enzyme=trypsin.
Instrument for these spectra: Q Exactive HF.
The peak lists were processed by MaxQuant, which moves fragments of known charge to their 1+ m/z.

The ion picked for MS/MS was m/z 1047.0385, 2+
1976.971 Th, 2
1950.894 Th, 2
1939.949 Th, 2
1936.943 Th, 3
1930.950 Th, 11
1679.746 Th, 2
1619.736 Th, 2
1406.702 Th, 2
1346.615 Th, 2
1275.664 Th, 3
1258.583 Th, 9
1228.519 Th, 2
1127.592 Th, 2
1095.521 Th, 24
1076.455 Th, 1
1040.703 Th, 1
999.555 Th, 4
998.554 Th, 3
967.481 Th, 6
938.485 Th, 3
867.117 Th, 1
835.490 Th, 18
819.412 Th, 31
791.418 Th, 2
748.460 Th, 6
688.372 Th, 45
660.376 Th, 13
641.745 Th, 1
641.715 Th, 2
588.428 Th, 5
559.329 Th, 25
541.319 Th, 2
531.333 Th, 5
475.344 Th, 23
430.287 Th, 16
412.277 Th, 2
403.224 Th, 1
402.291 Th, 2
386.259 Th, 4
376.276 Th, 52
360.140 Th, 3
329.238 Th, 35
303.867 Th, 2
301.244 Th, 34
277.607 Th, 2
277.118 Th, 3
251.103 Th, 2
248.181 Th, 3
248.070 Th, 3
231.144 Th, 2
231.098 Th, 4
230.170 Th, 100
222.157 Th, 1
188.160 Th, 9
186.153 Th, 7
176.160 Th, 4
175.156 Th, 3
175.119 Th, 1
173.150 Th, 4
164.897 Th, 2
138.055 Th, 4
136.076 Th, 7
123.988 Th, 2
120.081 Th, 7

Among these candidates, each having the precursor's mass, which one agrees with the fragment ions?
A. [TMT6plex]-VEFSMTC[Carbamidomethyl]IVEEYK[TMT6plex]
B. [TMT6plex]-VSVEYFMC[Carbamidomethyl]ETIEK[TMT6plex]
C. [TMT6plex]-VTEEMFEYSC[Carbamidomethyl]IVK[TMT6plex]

Option C: [TMT6plex]-VTEEMFEYSC[Carbamidomethyl]IVK[TMT6plex]. For the b and y ions, the match counts are 2 for A, 2 for B and 14 for C.

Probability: 0.99
Peak annotations: 230.17 whole tag | 376.28 y1 | 688.37 b4 | 329.24 b1 | 301.24 a1 | 819.41 b5 | 559.33 b3 | 1095.52 b7 | 475.34 y2 | 835.49 y5 | 430.29 b2 | 660.38 a4 | 1258.58 b8 | 120.08 imm. F | 136.08 imm. Y | 748.46 y4 | 531.33 a3 | 588.43 y3 | 231.10 internal TE | 999.56 y6 M+1 | 360.14 internal TEE | 248.07 internal SC[Carbamidomethyl] | 277.12 internal FE | 998.55 y6 | 541.32 b3-H2O | 412.28 b2-H2O | 402.29 a2 | 1127.59 y7 | 791.42 a5 | 251.10 internal YS